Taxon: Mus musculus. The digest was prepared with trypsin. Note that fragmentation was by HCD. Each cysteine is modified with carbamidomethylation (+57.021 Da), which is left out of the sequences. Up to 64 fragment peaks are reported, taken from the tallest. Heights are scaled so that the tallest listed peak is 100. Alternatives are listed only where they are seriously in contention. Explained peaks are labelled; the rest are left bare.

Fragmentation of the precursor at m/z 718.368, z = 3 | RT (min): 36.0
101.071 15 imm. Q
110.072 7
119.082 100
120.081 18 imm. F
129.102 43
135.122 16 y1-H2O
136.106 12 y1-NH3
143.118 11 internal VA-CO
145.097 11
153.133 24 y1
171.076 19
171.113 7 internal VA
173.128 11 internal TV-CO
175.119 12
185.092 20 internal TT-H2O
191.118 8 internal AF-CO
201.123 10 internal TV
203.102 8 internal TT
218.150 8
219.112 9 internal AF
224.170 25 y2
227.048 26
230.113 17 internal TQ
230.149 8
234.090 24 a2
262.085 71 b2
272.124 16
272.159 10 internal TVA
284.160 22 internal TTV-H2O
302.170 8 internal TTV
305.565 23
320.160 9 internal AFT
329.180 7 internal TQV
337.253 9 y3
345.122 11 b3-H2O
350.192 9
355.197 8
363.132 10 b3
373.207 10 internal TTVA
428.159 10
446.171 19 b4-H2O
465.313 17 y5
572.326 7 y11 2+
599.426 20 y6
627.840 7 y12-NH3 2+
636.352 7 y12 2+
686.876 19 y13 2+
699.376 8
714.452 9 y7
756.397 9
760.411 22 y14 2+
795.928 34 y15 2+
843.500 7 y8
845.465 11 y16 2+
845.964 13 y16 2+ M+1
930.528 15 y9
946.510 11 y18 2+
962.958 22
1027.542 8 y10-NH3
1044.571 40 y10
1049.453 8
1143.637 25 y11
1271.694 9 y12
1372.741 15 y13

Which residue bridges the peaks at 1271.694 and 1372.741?
A gap of 101.047 fits threonine (T), residue mass 101.048.

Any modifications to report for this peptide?
Yes, specifically a heavy SILAC label on K15 and a heavy SILAC label on K20.

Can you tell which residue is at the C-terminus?
Lysine [K].

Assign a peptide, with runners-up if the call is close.
TCTTVAFTQVNSEDK[Label:13C(6)]GALAK[Label:13C(6)]
Confidence in the match: 0.99

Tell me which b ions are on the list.
b2 and b3.

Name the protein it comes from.
Large ribosomal subunit protein eL8 (Rpl7a, P12970), residues 198 to 217.